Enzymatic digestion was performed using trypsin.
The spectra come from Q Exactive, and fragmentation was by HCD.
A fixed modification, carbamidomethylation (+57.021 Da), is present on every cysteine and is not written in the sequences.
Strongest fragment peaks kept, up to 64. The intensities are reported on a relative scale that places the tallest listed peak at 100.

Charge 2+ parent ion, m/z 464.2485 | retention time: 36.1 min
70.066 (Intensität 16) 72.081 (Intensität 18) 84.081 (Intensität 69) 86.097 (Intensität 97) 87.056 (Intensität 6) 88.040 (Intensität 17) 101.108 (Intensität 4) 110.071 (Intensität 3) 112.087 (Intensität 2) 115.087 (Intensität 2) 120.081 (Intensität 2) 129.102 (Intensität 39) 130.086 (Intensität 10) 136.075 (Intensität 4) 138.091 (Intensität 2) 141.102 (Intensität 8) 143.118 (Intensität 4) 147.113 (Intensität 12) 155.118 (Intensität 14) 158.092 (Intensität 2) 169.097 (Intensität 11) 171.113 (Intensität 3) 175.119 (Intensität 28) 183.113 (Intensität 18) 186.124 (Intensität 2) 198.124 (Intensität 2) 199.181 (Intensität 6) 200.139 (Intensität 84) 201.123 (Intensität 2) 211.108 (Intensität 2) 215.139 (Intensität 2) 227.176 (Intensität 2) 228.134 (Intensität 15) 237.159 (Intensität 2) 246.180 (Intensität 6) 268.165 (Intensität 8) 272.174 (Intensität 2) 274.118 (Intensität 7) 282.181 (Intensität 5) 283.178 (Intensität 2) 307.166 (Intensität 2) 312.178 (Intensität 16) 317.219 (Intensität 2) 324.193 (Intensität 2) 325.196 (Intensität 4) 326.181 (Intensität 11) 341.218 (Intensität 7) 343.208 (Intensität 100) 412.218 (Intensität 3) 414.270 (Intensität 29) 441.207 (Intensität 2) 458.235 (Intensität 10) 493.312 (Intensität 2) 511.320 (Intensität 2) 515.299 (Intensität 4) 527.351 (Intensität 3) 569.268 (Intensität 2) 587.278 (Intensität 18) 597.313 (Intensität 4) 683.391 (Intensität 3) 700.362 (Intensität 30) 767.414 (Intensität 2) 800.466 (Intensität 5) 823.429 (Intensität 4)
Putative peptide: NLLEDPAR
Est. probability: 99%
Mods: none
Monoisotopic mass: 926.4821 Da
Mass error: +0.3 ppm
Intensity explained: 60%
Backbone bonds with an ion: 5 of 7
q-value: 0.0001
Precursor neutral mass: 926.482 Da
Order taken from the database: N1-L2, P6-A7
Peak identities:
- y3, 343.208
- imm(L/I), 86.097
- a2, 200.139
- y6, 700.362
- y1, 175.119
- y5, 587.278
- imm(D), 88.040
- imm(P), 70.066
- b2, 228.134
- y3-NH3, 326.181
- int(PA), 169.097
- y4, 458.235
- int(PA-CO), 141.102
- b3, 341.218
- int(LL-CO), 199.181
- a1, 87.056
- y3-H2O, 325.196
- y4-NH3, 441.207
- y1-NH3, 158.092
- int(LL), 227.176
- y5-H2O, 569.268
- b2-NH3, 211.108
- b3-NH3, 324.193
- imm(R-NH3), 112.087